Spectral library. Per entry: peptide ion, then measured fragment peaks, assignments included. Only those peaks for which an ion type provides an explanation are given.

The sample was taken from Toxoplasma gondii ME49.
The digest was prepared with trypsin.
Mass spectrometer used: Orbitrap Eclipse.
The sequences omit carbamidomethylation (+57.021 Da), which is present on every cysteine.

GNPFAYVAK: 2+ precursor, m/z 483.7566
-----
84.080 : 14% [immonium K-NH3]
120.080 : 15% [immonium F]
129.102 : 27% [y1-H2O]
130.086 : 18% [y1-NH3]
136.075 : 20% [immonium Y]
144.077 : 6% [a2]
147.112 : 23% [y1]
155.045 : 34% [b2-NH3]
172.071 : 33% [b2]
200.139 : 7% [y2-H2O]
217.133 : 49% [int. PF-CO]
218.150 : 31% [y2]
219.112 : 4% [int. FA]
235.107 : 8% [int. AY]
235.144 : 9% [int. YV-CO]
245.128 : 23% [int. PF]
252.098 : 10% [b3-NH3]
263.139 : 4% [int. YV]
316.166 : 38% [int. PFA]
317.218 : 18% [y3]
334.176 : 15% [int. AYV]
382.176 : 17% [int. FAY]
398.224 : 100% [y7^2+]
399.166 : 7% [b4-NH3]
405.212 : 4% [int. AYVA]
470.205 : 4% [b5-NH3]
479.229 : 35% [int. PFAY]
480.282 : 25% [y4]
481.242 : 5% [int. FAYV]
551.319 : 70% [y5]
578.297 : 22% [int. PFAYV]
649.335 : 7% [int. PFAYVA]
698.387 : 82% [y6]
795.441 : 59% [y7]
-----
P(correct): 99%

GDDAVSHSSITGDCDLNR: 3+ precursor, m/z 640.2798
-----
110.071 : 12% [immonium H]
145.061 : 11% [a2]
159.075 : 11% [int. TG]
173.055 : 19% [b2]
175.119 : 9% [y1]
225.098 : 9% [int. SH]
276.068 : 7% [int. DC]
288.083 : 25% [b3]
289.163 : 14% [y2]
339.156 : 10% [y5^2+]
359.118 : 8% [b4]
402.248 : 27% [y3]
475.705 : 10% [y8^2+]
517.275 : 36% [y4]
677.306 : 62% [y5]
722.319 : 13% [y13-H2O^2+]
792.332 : 30% [y6]
838.333 : 37% [b9-H2O]
849.354 : 100% [y7]
856.350 : 23% [b9]
873.883 : 11% [y16^2+]
950.404 : 89% [y8]
969.434 : 22% [b10]
1063.483 : 10% [y9]
1150.513 : 17% [y10]
1237.556 : 19% [y11]
-----
P(correct): 99%

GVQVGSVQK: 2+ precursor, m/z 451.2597
-----
84.044 : 16% [immonium Q-NH3]
84.080 : 13% [immonium K-NH3]
101.071 : 47% [immonium Q]
129.102 : 100% [a2]
130.086 : 7% [y1-NH3]
147.113 : 16% [y1]
157.097 : 32% [b2]
200.139 : 8% [int. VQ-CO]
226.118 : 8% [int. VGS-H2O]
228.134 : 12% [int. VQ]
244.130 : 5% [int. VGS]
257.161 : 13% [a3]
258.145 : 17% [y2-NH3]
275.171 : 17% [y2]
285.156 : 24% [b3]
343.197 : 3% [int. VGSV]
364.209 : 40% [y7-H2O^2+]
364.703 : 3% [y7-NH3^2+]
372.189 : 5% [int. QVGS]
374.240 : 9% [y3]
442.251 : 3% [prec-H2O^2+]
443.261 : 3% [y4-H2O]
461.273 : 8% [y4]
500.281 : 2% [y5-H2O]
501.269 : 5% [y5-NH3]
518.294 : 59% [y5]
617.362 : 40% [y6]
727.412 : 10% [y7-H2O]
728.393 : 30% [y7-NH3]
745.420 : 17% [y7]
-----
P(correct): 99%

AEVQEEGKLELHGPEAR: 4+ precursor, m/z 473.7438
-----
110.071 : 18% [immonium H]
173.092 : 43% [a2]
175.119 : 100% [y1]
201.087 : 28% [b2]
246.156 : 23% [y2]
375.197 : 15% [y3]
469.240 : 18% [prec-H2O^4+]
529.273 : 70% [y5]
603.828 : 15% [y11^2+]
666.333 : 44% [y6]
668.344 : 24% [y12^2+]
732.875 : 22% [y13^2+]
779.411 : 15% [y7]
788.399 : 15% [y14-NH3^2+]
908.461 : 20% [y8]
1021.542 : 16% [y9]
-----
P(correct): 99%

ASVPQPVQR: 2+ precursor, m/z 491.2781
-----
131.081 : 2% [a2]
141.066 : 2% [b2-H2O]
159.076 : 4% [b2]
169.133 : 8% [int. VP-CO]
175.119 : 5% [y1]
197.128 : 3% [int. VP]
198.123 : 6% [int. PQ-CO]
226.119 : 30% [int. PQ]
240.134 : 13% [b3-H2O]
250.154 : 2% [y4^2+]
286.152 : 2% [y2-NH3]
303.180 : 1% [y2]
325.186 : 2% [int. VPQ]
354.195 : 7% [y6-NH3^2+]
362.709 : 40% [y6^2+]
402.245 : 1% [y3]
412.245 : 2% [y7^2+]
482.274 : 4% [prec-H2O^2+]
499.299 : 73% [y4]
610.332 : 3% [y5-NH3]
627.357 : 9% [y5]
707.380 : 2% [y6-NH3]
724.409 : 100% [y6]
823.476 : 3% [y7]
-----
P(correct): 99%

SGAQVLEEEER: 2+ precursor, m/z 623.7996
-----
101.070 : 5% [immonium Q]
112.086 : 1% [immonium R-NH3]
117.065 : 1% [a2]
145.060 : 11% [b2]
175.118 : 8% [y1]
200.102 : 12% [int. AQ]
200.139 : 3% [int. QV-CO]
216.098 : 16% [b3]
228.134 : 3% [int. QV]
243.135 : 2% [int. LE]
257.125 : 4% [int. GAQ]
304.162 : 7% [y2]
316.160 : 3% [a4]
326.146 : 2% [b4-H2O]
327.130 : 2% [b4-NH3]
344.157 : 21% [b4]
425.211 : 3% [b5-H2O]
426.200 : 4% [b5-NH3]
433.203 : 5% [y3]
443.225 : 8% [b5]
507.250 : 10% [y8-H2O^2+]
562.247 : 16% [y4]
691.288 : 41% [y5]
804.373 : 100% [y6]
903.441 : 66% [y7]
1013.490 : 3% [y8-H2O]
1014.479 : 10% [y8-NH3]
1031.502 : 12% [y8]
-----
P(correct): 99%